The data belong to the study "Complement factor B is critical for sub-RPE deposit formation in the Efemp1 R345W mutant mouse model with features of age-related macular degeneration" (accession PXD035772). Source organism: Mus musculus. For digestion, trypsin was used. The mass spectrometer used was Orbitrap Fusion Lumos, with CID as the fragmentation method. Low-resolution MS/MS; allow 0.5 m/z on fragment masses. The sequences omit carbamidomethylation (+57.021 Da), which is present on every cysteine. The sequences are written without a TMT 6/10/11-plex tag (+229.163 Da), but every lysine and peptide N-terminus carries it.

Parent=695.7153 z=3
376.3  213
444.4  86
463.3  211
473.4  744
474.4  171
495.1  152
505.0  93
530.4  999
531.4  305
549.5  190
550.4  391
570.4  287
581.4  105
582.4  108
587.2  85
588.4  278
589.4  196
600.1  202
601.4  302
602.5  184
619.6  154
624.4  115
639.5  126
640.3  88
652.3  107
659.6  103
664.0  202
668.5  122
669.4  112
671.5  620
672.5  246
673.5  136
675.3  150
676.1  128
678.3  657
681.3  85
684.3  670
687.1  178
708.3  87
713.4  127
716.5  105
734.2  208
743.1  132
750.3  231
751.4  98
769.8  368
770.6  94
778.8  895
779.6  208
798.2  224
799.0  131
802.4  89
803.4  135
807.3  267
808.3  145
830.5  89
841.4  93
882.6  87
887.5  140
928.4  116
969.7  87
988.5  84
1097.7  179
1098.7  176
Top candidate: LNITPNSGATGNN(+0.98)AGPK, probability 0.90; LNITPNSGATGN(+0.98)NAGPK, probability 0.10
The site of the modification is ambiguous.
Modifications: deamidation on N13
Theoretical neutral mass: 2084.1268 Da
Bonds covered: 13 of 16
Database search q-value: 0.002
Protein: Protein NDRG1 (Ndrg1, Q62433)
Protein's organism: Mus musculus
Neutral mass: 2084.124 Da
Residues whose order the peaks leave open: L1-I3, G8-A9
Matched peaks for the leading candidate:
376.3,y1
473.4,y2
530.4,y3
601.4,y4
716.5,y5
830.5,y6
887.5,y7
444.4,y7^2
988.5,y8
495.1,y8^2
659.6,y12^2
570.4,b3
671.5,b4
882.6,b6
969.7,b7
1097.7,b9
549.5,b9^2
600.1,b10^2
743.1,b13^2
778.8,b14^2
505.0,b8-H2O^2
474.4,y2 iso1
531.4,y3 iso1
672.5,b4 iso1